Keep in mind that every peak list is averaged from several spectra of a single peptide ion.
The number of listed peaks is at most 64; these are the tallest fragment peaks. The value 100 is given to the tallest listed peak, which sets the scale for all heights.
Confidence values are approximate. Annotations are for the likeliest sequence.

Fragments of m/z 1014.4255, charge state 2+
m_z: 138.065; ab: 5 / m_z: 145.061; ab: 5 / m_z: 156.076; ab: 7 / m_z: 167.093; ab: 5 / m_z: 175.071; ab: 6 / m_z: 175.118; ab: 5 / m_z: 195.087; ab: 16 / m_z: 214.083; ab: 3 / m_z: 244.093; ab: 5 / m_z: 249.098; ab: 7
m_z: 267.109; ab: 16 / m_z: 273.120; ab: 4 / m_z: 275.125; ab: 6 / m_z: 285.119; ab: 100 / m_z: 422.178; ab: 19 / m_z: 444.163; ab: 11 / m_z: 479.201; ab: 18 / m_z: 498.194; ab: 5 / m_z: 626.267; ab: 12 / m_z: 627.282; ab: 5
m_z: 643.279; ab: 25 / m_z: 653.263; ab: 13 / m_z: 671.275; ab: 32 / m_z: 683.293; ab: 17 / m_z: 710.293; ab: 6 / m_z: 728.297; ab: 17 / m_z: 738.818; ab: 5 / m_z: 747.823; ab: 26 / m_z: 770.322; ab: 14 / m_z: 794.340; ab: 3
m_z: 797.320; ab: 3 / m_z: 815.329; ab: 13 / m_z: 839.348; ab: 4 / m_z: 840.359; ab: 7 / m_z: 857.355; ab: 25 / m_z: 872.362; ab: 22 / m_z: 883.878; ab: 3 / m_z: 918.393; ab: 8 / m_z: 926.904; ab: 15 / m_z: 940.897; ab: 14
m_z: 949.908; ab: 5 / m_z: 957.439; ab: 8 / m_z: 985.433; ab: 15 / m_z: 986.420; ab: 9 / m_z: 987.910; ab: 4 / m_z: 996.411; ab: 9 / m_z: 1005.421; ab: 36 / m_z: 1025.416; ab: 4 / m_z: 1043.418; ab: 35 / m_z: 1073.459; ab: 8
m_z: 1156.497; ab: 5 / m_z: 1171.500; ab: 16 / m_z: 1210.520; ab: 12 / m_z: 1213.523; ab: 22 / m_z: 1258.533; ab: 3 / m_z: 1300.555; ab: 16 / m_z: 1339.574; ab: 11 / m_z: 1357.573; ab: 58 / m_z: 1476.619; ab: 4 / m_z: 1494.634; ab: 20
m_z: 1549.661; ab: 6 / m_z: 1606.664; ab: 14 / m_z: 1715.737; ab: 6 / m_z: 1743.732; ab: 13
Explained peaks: y2 (285.119) | y3 (422.178) | y4 (479.201) | y5 (626.267) | y6 (683.293) | y7 (770.322) | y8 (857.355) | y10 (1043.418) | y11 (1156.497) | y12 (1213.523) | y13 (1300.555) | y14 (1357.573) | y15 (1494.634) | y15^2+ (747.823) | y17^2+ (840.359) | y18^2+ (883.878) | b2 (175.071) | b7 (671.275) | b8 (728.297) | b9 (815.329) | b11 (985.433) | b13 (1171.500) | b14 (1258.533) | b17 (1549.661) | b18 (1606.664) | b19 (1743.732) | b20^2+ (940.897) | y2-H2O (267.109) | y8-H2O (839.348) | y14-H2O (1339.574) | y15-H2O (1476.619) | y15-H2O^2+ (738.818) | y19-H2O^2+ (918.393) | b3-H2O (244.093) | b7-H2O (653.263) | b8-H2O (710.293) | b9-H2O (797.320) | a7 (643.279) | a11 (957.439) | a19 (1715.737) | p-H2O^2+ (1005.421) | int(SG) (145.061) | int(HG-CO) (167.093) | int(HG) (195.087) | int(SGQ) (273.120) | int(HH) (275.125)
Top hit: SSSSGQHGSGLGESSGFGHHE, 0.99
Molecular formula: C81H118N28O34 | Theoretical neutral mass: 2026.8365 Da | Bond coverage: 17 of 20 | Source protein: Hornerin (HRNR, Q86YZ3) | Residues the ladder does not order: G5-Q6, G12-E13

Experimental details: Origin (species): Homo sapiens. Note that fragmentation was by HCD.